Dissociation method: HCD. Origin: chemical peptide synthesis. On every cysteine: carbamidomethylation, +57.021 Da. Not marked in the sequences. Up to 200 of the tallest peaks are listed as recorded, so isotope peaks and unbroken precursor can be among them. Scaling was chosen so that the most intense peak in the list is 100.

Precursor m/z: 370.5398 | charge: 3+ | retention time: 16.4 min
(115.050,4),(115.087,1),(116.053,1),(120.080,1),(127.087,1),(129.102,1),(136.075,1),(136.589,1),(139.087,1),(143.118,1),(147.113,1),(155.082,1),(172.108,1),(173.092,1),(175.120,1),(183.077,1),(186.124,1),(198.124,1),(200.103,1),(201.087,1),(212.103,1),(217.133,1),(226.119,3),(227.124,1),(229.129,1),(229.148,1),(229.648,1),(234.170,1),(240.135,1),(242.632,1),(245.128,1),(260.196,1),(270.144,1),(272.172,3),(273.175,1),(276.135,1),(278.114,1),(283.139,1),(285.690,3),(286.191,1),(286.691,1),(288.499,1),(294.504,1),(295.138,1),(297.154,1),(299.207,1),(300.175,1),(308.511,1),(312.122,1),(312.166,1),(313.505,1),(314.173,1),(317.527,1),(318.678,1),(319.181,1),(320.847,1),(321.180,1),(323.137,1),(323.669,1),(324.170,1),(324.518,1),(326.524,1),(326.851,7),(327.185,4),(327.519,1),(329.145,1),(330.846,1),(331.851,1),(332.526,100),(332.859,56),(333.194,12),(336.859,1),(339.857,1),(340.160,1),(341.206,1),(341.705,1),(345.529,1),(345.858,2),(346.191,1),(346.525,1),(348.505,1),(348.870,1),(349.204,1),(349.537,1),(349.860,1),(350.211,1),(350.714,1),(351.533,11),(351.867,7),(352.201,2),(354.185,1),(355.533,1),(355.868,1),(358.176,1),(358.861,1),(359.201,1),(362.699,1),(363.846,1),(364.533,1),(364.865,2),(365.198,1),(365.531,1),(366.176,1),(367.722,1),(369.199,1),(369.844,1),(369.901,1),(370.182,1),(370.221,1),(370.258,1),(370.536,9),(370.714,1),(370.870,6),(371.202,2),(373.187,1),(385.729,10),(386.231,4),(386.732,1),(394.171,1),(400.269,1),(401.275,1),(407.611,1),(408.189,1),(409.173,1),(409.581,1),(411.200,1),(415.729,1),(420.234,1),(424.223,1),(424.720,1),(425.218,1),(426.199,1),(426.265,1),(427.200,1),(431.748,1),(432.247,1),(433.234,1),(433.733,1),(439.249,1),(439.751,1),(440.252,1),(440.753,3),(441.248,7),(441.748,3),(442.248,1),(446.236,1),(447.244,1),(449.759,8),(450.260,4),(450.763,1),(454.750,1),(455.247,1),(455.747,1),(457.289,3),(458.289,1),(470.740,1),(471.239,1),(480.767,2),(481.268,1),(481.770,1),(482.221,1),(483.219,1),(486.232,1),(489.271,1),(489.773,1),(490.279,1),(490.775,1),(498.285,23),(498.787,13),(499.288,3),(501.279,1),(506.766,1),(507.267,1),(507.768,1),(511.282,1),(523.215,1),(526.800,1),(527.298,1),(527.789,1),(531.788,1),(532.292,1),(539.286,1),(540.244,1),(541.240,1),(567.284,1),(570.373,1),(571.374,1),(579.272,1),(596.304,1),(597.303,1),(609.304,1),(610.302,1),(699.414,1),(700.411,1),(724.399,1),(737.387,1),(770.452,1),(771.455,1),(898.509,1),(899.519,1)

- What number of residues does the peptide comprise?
  It has 11 residues.

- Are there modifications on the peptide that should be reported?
  Nope.

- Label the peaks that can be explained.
  175.12,y1
272.17,y2
136.59,y2^2+
400.27,y3
457.29,y4
229.15,y4^2+
570.37,y5
285.69,y5^2+
699.41,y6
350.21,y6^2+
770.45,y7
385.73,y7^2+
898.51,y8
449.76,y8^2+
300.18,y8^3+
498.29,y9^2+
332.53,y9^3+
526.80,y10^2+
351.53,y10^3+
115.05,b2
212.10,b3
340.16,b4
411.20,b5
540.24,b6
341.21,y6-H2O^2+
440.75,y8-H2O^2+
441.25,y8-NH3^2+
489.77,y9-NH3^2+
323.14,b4-NH3
394.17,b5-NH3
523.22,b6-NH3
312.17,a4
364.53,parent-H2O^3+
364.87,parent-NH3^3+
283.14,internal-GPQ
297.15,internal-PQA
299.21,internal-LGK
314.17,internal-AEL
329.15,internal-QAE
426.20,internal-PQAE
539.29,internal-PQAEL
596.30,internal-PQAELG
116.05,b2 isotope
229.65,y4^2+ isotope
273.18,y2 isotope
286.19,y5^2+ isotope
286.69,y5^2+ 2nd isotope
332.86,y9^3+ isotope
333.19,y9^3+ 2nd isotope
341.71,y6-H2O^2+ isotope
350.71,y6^2+ isotope
351.87,y10^3+ isotope
352.20,y10^3+ 2nd isotope
365.20,parent-NH3^3+ isotope
365.53,parent-NH3^3+ 2nd isotope
386.23,y7^2+ isotope
386.73,y7^2+ 2nd isotope
401.28,y3 isotope
427.20,internal-PQAE isotope
441.75,y8-NH3^2+ isotope
442.25,y8-NH3^2+ 2nd isotope
450.26,y8^2+ isotope
450.76,y8^2+ 2nd isotope
458.29,y4 isotope
490.28,y9-NH3^2+ isotope
498.79,y9^2+ isotope
499.29,y9^2+ 2nd isotope
527.30,y10^2+ isotope
571.37,y5 isotope
597.30,internal-PQAELG isotope
771.46,y7 isotope
899.52,y8 isotope

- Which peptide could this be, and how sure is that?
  {"GGPQAELGKPR": "99%"}